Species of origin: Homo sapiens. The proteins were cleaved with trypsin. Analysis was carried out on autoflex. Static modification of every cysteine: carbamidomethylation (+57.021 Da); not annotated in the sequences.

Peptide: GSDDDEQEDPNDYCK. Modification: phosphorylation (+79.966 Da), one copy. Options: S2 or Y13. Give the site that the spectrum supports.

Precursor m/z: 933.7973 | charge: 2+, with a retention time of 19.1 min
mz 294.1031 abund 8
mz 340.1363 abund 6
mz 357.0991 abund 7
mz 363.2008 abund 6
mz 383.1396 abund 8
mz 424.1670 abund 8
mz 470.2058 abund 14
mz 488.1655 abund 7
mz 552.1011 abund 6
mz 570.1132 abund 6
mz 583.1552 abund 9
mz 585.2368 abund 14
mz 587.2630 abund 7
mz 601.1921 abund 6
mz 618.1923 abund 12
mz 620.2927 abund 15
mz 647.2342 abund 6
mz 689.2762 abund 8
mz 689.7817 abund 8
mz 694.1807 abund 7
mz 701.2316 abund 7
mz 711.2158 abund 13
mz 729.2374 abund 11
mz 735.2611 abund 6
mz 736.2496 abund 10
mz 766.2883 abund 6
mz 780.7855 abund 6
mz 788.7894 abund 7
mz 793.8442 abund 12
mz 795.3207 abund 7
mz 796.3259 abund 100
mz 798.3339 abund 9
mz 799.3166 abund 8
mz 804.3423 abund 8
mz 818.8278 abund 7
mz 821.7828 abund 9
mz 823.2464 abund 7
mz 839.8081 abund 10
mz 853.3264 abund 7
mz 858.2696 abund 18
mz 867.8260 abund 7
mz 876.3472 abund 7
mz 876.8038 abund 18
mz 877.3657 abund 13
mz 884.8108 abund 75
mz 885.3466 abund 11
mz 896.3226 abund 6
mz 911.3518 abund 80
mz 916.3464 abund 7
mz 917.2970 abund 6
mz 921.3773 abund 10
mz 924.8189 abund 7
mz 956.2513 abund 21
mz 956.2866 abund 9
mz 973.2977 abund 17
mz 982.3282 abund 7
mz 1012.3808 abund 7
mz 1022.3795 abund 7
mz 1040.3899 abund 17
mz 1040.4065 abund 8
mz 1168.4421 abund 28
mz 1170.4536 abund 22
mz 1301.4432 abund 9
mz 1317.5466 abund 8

The fragment evidence, y6 at 796.3259, y7 at 911.3518 and y9 at 1168.4421, agrees with S2 but not with Y13. The modified residue is S2: GS(ph)DDDEQEDPNDYCK.

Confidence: firm
Peak assignments: 796.33 -> y6, 911.35 -> y7, 884.81 -> prec-H3PO4 2+, 1168.44 -> y9, 956.25 -> b8, 858.27 -> b8-H3PO4, 973.30 -> b9-H3PO4, 470.21 -> y3, 585.24 -> y4, 729.24 -> b7-H3PO4, 821.78 -> y13 2+, 1040.41 -> y8, 357.10 -> b4-H3PO4, 1022.38 -> y8-H2O, 570.11 -> b5, 552.10 -> b5-H2O